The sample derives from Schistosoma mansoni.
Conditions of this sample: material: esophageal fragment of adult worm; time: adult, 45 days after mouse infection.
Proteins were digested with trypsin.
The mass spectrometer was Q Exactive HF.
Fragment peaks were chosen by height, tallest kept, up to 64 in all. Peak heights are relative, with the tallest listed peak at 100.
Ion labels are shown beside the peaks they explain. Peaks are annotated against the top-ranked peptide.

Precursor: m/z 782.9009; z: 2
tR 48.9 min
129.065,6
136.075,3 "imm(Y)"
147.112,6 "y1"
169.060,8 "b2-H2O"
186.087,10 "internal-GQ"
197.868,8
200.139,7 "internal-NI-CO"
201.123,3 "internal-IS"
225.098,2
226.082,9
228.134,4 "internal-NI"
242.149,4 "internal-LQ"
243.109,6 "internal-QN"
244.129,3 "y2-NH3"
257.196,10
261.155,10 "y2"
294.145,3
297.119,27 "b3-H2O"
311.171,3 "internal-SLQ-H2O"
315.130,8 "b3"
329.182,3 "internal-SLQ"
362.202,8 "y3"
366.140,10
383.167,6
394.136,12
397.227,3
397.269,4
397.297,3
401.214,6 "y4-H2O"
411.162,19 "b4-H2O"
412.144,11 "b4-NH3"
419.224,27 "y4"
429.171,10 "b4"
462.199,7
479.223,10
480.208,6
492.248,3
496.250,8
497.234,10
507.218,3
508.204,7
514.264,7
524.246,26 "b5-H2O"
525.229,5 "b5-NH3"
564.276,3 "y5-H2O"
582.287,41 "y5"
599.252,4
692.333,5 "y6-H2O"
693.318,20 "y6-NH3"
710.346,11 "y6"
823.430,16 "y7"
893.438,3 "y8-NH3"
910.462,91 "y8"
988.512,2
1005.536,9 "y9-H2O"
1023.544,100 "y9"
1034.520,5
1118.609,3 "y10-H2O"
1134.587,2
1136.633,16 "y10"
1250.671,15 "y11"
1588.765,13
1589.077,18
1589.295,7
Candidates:
1. EGQNIISLQYGTNK (prob. 99%)
Modified residues: none
Chemical formula: C67H109N19O24
Precursor mass error: -1.3 ppm
Taxon: Schistosoma mansoni
Measured neutral mass: 1563.787 Da